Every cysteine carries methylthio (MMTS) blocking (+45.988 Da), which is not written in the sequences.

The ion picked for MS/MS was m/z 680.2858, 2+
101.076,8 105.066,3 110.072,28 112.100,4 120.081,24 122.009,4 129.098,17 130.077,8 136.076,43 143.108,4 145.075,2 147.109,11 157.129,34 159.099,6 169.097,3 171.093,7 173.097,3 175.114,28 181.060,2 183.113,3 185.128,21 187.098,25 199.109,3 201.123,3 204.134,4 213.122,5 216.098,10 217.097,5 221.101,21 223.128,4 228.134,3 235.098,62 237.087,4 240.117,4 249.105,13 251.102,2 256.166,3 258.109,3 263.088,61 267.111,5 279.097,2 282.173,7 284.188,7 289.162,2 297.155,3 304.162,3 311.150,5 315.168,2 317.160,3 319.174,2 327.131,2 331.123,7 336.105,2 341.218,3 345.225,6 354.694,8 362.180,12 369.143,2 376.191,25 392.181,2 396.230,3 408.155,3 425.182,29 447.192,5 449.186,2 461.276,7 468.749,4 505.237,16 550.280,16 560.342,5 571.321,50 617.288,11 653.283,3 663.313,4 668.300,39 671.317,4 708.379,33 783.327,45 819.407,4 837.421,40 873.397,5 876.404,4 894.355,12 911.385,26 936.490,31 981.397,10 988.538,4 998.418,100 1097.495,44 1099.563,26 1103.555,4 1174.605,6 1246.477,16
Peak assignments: {"319.17": "y3", "376.19": "y4", "505.24": "y5", "668.30": "y6", "783.33": "y7", "911.39": "y8", "998.42": "y9", "1097.50": "y10", "1246.48": "y11", "263.09": "b2", "449.19": "b4", "894.36": "y8-NH3", "447.19": "y8-H2O++", "981.40": "y9-NH3", "297.16": "internal VSQ-H2O", "315.17": "internal VSQ", "331.12": "internal SQD", "336.11": "internal CVS", "136.08": "immonium Y"}
Proposed peptide: LCVSQDYEGGSR (99%)
Modifications: only the fixed ones
Mass error: -1.8 ppm
Matched intensity: 38%
Backbone bonds with an ion: 9 of 11
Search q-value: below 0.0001
Taxon: Gallus gallus
Neutral mass: 1358.557 Da
Order not shown by the fragments: G10-R12
Looks chimeric with: NFYVEHPEVAR, 2+, precursor 680.84. Ions: y3 345.23, b3 425.18, y5 571.32, y6 708.38, y7 837.42, y8 936.49

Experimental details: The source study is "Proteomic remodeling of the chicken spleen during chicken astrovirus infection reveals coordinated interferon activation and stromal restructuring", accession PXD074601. The material is from Gallus gallus. The study asks how chicken astrovirus infection, linked to white chick syndrome, changes the spleen proteome. Twenty-one-day-old specific-pathogen-free White Leghorn chickens were orally infected with the virus or given PBS, and spleens taken 4 days later were compared by label-free quantitative proteomics and integrated with earlier RNA-seq data. Conditions of this sample: strain: specific-pathogen-free White Leghorn; material: spleen; time: 4 days post-infection. Proteins were proteolysed with trypsin. Which instrument? Q Exactive.